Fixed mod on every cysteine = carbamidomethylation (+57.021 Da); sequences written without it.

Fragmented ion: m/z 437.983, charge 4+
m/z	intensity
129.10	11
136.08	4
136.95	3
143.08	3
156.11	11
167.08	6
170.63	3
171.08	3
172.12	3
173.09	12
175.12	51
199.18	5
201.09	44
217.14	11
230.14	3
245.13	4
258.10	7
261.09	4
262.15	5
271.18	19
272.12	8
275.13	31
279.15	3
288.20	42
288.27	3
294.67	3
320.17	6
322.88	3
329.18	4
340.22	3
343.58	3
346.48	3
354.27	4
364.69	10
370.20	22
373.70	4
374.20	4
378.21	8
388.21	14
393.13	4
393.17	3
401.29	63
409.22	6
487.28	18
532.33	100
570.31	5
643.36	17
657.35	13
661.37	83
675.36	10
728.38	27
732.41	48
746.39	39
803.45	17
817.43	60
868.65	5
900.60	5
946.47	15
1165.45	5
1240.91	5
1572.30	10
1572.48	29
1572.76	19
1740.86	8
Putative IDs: {"HHLVTSAAEAAEMIIR": 0.99}
Mods: none
Elemental formula: C75H125N23O23S
Theoretical neutral mass: 1747.9039 Da
Intensity explained: 80%
Cleavages seen: 14 of 15
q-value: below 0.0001
Protein: T-complex protein 1 subunit beta (G4VQK1)
Residues: 453-468
Organism: Schistosoma mansoni
Matched peaks: 143.08 is int AA, 173.09 is int AE-CO, 175.12 is y1, 201.09 is int AE, 217.14 is int MI-CO, 245.13 is int MI, 261.09 is int EM, 271.18 is y2-NH3, 272.12 is int AAE, 275.13 is b2, 288.20 is y2, 294.67 is b5^2+, 329.18 is b6-H2O^2+, 364.69 is b7-H2O^2+, 370.20 is b3-H2O, 373.70 is b7^2+, 388.21 is b3, 401.29 is y3, 409.22 is b8^2+, 487.28 is b4, 532.33 is y4, 570.31 is b5-H2O, 643.36 is y5-H2O, 657.35 is b6-H2O, 661.37 is y5, 675.36 is b6, 728.38 is b7-H2O, 732.41 is y6, 746.39 is b7, 803.45 is y7, 817.43 is b8, 946.47 is b9

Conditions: The sample was prepared from Schistosoma mansoni. Conditions of this sample: material: esophageal fragment; time: adult, 45 days after mouse infection. Peptides were generated by digestion with trypsin.